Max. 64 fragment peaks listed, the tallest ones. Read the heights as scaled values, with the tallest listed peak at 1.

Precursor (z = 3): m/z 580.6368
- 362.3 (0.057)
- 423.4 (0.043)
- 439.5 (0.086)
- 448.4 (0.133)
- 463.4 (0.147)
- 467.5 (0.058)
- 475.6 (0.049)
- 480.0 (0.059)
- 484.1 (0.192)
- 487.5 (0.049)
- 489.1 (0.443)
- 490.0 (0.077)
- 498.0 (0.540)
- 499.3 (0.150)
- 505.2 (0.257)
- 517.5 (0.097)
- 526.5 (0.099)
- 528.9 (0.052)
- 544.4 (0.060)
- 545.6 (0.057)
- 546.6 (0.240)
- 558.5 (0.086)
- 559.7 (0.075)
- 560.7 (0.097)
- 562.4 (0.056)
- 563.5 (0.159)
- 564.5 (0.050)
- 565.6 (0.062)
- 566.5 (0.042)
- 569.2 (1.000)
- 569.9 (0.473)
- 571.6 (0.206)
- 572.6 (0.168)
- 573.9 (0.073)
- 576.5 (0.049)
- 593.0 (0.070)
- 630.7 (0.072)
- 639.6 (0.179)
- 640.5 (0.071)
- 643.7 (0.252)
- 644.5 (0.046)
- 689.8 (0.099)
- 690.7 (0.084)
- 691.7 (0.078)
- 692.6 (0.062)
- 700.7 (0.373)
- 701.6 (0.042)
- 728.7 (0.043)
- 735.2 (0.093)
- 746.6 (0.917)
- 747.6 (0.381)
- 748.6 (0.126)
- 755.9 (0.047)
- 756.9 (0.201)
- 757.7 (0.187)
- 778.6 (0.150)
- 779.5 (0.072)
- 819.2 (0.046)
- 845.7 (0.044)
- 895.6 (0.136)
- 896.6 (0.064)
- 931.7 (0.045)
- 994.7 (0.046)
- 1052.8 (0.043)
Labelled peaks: 362.3 is y4, 423.4 is y9²⁺, 439.5 is b8-H2O²⁺, 448.4 is b8²⁺, 463.4 is y5, 489.1 is b9-H2O²⁺, 498.0 is b9²⁺, 517.5 is b10-H2O²⁺, 526.5 is b10²⁺, 558.5 is y6-H2O, 576.5 is y6, 639.6 is b12²⁺, 689.8 is y7 or b13²⁺, 746.6 is y8, 747.6 is y8 isotope, 845.7 is y9, 895.6 is b8, 896.6 is b8 isotope, 994.7 is b9
Candidate: TQSHPENTVGILTTGGK (prob. 99%)
Modified residues: none
Theoretical neutral mass: 1738.8850 Da
Backbone bonds with an ion: 6 of 16
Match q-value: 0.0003
Neutral mass: 1738.889 Da

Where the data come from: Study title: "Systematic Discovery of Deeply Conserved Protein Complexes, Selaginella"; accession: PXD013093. Source organism: Selaginella moellendorffii. The protease used was trypsin. For these measurements the instrument was Orbitrap Fusion Lumos. Fragment masses are of low resolution, good to about 0.5 m/z.